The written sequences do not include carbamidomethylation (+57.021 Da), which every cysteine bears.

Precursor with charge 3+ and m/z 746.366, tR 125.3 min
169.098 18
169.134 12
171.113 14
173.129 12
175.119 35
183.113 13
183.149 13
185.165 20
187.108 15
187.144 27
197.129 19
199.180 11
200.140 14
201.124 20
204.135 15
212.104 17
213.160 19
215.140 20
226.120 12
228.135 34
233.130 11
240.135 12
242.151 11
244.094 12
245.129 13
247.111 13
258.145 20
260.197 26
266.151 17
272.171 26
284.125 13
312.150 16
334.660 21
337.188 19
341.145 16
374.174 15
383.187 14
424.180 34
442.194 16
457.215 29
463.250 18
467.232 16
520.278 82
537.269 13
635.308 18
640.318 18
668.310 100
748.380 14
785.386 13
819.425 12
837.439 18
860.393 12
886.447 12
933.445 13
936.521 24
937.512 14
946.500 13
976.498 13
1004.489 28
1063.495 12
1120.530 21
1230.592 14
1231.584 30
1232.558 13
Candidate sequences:
1) DRANPNPPAALGDEALDPFEK: 0.99
Mods: none
Chemical formula: C97H149N27O34
Bond coverage: 11 of 20
Protein match: Putative polypeptide N-acetylgalactosaminyltransferase 10 (gly-10, O45947)
Order not fixed by the main ion series: D1-N4, P5-N6, P8-A9, D13-E14, P18-K21
Assigned peaks:
169.098 18 n/a
169.134 12 n/a
171.113 14 n/a
173.129 12 n/a
175.119 35 n/a
183.113 13 n/a
183.149 13 n/a
185.165 20 n/a
187.108 15 n/a
187.144 27 n/a
197.129 19 n/a
199.180 11 n/a
200.140 14 n/a
201.124 20 n/a
204.135 15 n/a
212.104 17 n/a
213.160 19 n/a
215.140 20 n/a
226.120 12 n/a
228.135 34 n/a
233.130 11 n/a
240.135 12 PAA internal
242.151 11 ALG internal
244.094 12 n/a
245.129 13 n/a
247.111 13 n/a
258.145 20 y2-H2O
260.197 26 n/a
266.151 17 PPA internal
272.171 26 n/a
284.125 13 n/a
312.150 16 n/a
334.660 21 b6++
337.188 19 PPAA internal
341.145 16 n/a
374.174 15 b7-H2O++
383.187 14 b7++
424.180 34 n/a
442.194 16 n/a
457.215 29 b4
463.250 18 n/a
467.232 16 b9++
520.278 82 y4
537.269 13 n/a
635.308 18 y5
640.318 18 a6
668.310 100 b6
748.380 14 y6
785.386 13 y15++
819.425 12 y7
837.439 18 n/a
860.393 12 n/a
886.447 12 n/a
933.445 13 b9
936.521 24 n/a
937.512 14 n/a
946.500 13 n/a
976.498 13 a10
1004.489 28 b10
1063.495 12 y9
1120.530 21 y10
1230.592 14 n/a
1231.584 30 n/a
1232.558 13 n/a

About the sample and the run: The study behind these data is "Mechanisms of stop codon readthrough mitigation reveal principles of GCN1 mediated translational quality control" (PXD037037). The study covers Caenorhabditis elegans and Homo sapiens. Protein cleavage by trypsin. Recorded with HCD fragmentation (instrument: Q Exactive HF).